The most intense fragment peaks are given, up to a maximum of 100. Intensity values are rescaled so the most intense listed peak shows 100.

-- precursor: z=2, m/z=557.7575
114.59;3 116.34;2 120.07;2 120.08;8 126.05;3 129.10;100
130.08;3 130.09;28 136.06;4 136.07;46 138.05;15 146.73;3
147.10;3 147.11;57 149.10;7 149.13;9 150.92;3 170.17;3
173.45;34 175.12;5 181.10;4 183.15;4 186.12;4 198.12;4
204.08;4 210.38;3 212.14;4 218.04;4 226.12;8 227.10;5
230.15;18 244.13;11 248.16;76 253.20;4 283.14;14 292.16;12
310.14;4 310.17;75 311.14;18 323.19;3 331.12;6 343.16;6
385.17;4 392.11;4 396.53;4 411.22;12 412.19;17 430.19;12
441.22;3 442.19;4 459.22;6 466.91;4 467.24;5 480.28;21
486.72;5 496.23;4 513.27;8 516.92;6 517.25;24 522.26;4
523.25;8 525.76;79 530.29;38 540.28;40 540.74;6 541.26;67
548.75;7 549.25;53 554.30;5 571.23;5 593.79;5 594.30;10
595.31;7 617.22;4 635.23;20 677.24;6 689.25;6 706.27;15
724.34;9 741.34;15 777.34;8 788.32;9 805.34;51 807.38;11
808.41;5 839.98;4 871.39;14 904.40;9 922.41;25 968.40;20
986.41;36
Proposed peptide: KDM[Oxidation]EDAVYK, probability 0.99
PTMs: oxidation on M3; Monoisotopic mass: 1113.5012 Da; Error: -0.7 ppm; Share of listed intensity explained: 56%; Cleavages seen: 8 of 8; Stretches of unproven order: none
Fragment ions: {"y1-H2O": 129.10, "y1-NH3": 130.09, "immonium Y": 136.07, "y1": 147.11, "b2-H2O": 226.12, "b2-NH3": 227.10, "b2": 244.13, "y2-H2O": 292.16, "y2": 310.17, "internal DM[Oxidation]E": 392.11, "y4": 480.28, "prec-CH4SO++": 525.76, "prec-H2O++": 548.75, "prec-NH3++": 549.25, "b5-CH4SO": 571.23, "y5": 595.31, "b5-H2O": 617.22, "b5": 635.23, "b6-NH3": 689.25, "b6": 706.27, "y6": 724.34, "b7-CH4SO": 741.34, "a7": 777.34, "b7-NH3": 788.32, "b7": 805.34, "y7-CH4SO": 807.38, "y7": 871.39, "b8-CH4SO": 904.40, "y8-CH4SO": 922.41, "b8": 968.40, "y8": 986.41}

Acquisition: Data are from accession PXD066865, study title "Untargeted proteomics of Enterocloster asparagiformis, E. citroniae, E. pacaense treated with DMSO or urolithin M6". Sample conditions: material: cell lysate; treatment: vehicle (DMSO); time: 4 h. Digestion protease: trypsin. The data come from Orbitrap Fusion.